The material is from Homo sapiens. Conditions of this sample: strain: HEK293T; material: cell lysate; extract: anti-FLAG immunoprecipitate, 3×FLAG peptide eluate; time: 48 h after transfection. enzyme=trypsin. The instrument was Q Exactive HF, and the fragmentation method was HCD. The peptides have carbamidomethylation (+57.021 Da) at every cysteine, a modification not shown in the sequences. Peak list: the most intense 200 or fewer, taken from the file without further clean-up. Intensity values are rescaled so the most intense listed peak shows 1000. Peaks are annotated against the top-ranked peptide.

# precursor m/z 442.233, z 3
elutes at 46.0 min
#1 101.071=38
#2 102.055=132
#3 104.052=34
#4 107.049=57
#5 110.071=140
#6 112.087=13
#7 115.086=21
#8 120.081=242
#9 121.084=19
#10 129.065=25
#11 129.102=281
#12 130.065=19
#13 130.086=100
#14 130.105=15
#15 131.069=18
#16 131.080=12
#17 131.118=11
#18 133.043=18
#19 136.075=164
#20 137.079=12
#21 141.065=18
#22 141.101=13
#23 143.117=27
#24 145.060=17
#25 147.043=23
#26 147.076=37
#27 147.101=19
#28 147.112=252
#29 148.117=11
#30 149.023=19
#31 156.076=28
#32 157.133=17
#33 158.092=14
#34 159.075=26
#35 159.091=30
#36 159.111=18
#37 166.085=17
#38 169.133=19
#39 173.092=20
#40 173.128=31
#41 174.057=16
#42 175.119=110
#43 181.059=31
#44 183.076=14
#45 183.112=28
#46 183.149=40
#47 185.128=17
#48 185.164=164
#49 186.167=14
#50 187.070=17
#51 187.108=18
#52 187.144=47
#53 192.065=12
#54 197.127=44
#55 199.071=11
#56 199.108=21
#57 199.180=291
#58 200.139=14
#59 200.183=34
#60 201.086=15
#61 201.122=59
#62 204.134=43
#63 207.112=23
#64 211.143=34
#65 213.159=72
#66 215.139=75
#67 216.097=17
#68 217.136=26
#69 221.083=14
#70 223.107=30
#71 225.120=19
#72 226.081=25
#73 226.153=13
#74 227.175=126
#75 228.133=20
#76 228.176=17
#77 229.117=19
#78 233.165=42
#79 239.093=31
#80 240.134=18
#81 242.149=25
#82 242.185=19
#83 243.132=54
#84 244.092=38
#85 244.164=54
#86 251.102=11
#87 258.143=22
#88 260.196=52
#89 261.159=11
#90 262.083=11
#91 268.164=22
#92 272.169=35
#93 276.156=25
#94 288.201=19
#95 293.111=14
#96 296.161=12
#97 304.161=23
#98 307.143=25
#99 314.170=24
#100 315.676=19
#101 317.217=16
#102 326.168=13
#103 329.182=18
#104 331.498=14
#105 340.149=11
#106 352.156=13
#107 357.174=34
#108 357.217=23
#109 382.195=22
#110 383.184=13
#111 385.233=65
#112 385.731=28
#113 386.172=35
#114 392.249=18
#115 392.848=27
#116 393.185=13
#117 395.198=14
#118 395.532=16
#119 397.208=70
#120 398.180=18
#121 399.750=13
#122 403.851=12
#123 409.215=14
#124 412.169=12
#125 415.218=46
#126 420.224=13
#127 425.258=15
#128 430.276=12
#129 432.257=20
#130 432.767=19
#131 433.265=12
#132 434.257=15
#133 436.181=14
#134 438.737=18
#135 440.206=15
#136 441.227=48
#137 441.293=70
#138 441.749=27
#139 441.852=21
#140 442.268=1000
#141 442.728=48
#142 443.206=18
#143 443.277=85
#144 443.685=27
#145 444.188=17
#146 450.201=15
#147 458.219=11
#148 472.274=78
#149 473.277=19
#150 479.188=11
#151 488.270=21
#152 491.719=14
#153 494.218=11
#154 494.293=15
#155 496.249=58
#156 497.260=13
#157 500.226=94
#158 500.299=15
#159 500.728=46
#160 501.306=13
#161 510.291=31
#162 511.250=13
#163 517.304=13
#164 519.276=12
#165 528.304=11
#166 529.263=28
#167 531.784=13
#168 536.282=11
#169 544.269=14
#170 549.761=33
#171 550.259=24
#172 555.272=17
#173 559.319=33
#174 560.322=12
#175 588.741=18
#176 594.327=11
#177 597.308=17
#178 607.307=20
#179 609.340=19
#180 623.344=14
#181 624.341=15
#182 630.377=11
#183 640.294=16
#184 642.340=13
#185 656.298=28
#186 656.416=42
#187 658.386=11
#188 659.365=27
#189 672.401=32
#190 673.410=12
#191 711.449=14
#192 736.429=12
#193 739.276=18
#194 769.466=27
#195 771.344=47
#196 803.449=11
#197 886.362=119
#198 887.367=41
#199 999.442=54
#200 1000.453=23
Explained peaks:
y1 +R	175.119
y2 +E	304.161
y6	771.344
y6++	386.172
y7 +D	886.362
y8 +L	999.442
y8++	500.226
y9++ +V	549.761
b2 +IL	227.175
y1-NH3	158.092
a2	199.180
immonium E	102.055
immonium H	110.071
immonium R-NH3	112.087
a2 isotope	200.183
b2 isotope	228.176
y8++ isotope	500.728
y9++ isotope	550.259
y7 isotope	887.367
y8 isotope	1000.453
Candidates:
1) ILVLDDTNHER, probability 0.99
PTMs: none; Formula: C56H93N17O20; Theoretical neutral mass: 1323.6783 Da; Intensity explained: 18%; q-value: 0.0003; Species: Homo sapiens